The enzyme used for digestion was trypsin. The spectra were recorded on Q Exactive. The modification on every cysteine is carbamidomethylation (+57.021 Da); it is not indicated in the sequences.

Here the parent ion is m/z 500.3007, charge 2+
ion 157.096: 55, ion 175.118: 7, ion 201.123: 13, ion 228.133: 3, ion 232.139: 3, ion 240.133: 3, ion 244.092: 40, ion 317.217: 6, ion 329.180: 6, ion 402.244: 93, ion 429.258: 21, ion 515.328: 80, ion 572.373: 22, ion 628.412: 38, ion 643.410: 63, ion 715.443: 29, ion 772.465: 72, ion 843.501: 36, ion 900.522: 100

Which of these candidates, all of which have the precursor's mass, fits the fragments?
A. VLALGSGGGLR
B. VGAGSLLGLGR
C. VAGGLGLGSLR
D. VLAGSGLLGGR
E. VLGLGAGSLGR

The answer is B.

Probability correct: 99%
Interpreted peaks: 175.118 = y1; 232.139 = y2; 402.244 = y4; 515.328 = y5; 628.412 = y6; 715.443 = y7; 772.465 = y8; 843.501 = y9; 900.522 = y10; 157.096 = b2; 228.133 = b3; 201.123 = internal-SL; 329.180 = internal-AGSL